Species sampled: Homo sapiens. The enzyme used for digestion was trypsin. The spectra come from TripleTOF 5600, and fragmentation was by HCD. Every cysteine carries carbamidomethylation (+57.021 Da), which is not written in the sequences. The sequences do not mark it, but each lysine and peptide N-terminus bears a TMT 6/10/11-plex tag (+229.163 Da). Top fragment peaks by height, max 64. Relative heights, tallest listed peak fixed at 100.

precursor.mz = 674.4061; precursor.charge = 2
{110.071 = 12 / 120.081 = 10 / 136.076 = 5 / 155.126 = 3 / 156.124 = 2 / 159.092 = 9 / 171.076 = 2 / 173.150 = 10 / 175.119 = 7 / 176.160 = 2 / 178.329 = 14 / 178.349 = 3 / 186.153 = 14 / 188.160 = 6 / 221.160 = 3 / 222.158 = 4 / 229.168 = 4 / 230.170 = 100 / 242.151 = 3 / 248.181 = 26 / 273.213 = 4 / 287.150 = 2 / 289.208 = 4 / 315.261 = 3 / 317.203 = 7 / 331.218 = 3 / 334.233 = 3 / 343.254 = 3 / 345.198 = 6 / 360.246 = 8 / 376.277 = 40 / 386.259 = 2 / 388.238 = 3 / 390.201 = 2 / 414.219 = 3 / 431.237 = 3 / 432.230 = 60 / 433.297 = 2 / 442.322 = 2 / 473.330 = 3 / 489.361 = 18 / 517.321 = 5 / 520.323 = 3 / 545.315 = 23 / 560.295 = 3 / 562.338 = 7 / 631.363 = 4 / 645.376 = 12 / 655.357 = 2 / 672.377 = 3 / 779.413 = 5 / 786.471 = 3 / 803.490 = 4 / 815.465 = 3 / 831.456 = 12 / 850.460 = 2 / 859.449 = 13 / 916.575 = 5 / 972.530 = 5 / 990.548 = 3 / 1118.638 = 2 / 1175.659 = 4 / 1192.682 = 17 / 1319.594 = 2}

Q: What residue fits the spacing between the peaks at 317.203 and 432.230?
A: Here the gap is 115.027, a match for aspartate (D) with its residue mass of 115.027.

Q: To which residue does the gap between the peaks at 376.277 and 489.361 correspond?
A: The interval measures 113.084 and matches leucine or isoleucine (L/I), residue mass 113.084.

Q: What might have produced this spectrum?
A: SDLQWLK (prob. 0.95)

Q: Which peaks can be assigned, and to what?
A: y1 (376.277), y2 (489.361), y5 (916.575), b1 (317.203), b2 (432.230), b3 (545.315), b5 (859.449), b6 (972.530), y4-NH3 (786.471), b2-H2O (414.219), b4-H2O (655.357), a1 (289.208), a3 (517.321), a5 (831.456), immonium W (159.092), whole tag (230.170)

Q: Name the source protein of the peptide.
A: Nebulin (NEB, P20929), residues 2657 to 2663.

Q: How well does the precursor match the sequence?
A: Expected m/z 674.4055; deviation +0.9 ppm.